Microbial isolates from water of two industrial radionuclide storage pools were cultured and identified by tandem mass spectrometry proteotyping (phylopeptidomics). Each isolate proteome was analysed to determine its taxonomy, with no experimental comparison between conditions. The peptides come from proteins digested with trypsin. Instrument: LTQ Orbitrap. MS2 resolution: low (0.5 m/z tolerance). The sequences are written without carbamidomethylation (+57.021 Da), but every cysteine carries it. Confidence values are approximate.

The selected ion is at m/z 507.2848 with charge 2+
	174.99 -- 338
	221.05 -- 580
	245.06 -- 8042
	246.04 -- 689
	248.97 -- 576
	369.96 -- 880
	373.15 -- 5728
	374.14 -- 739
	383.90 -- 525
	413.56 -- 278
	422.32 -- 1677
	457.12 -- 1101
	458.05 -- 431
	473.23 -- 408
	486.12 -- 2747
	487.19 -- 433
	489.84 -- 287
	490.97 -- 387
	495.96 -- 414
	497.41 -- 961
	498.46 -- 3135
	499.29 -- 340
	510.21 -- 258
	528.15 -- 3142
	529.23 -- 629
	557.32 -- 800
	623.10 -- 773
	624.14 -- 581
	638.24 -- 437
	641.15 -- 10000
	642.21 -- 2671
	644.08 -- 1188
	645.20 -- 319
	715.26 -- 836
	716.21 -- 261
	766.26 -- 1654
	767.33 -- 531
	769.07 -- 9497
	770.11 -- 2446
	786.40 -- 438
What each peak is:
245.06,y2 +PE
373.15,y3 +K
486.12,y4 +I
557.32,y5 +A
644.08,y6 +S
715.26,y7 +A
422.32,y8++ +Q
369.96,b4
457.12,b5 +S
528.15,b6 +A
641.15,b7 +I
769.07,b8 +K
510.21,b6-H2O
623.10,b7-H2O
498.46,precursor-H2O++
374.14,y3 iso1
458.05,b5 iso1
487.19,y4 iso1
529.23,b6 iso1
642.21,b7 iso1
645.20,y6 iso1
716.21,y7 iso1
770.11,b8 iso1
Rank 1: GLQASAIKPE
P(correct): 99%
Other candidates: none close
PTMs: none | Cleavages seen: 7 of 9 | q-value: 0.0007 | Protein: Cold shock-like protein CspA (cspA_1, A0A1C0XFC5) | Position in protein: 58-67 | Stretches of unproven order: G1-L2, P9-E10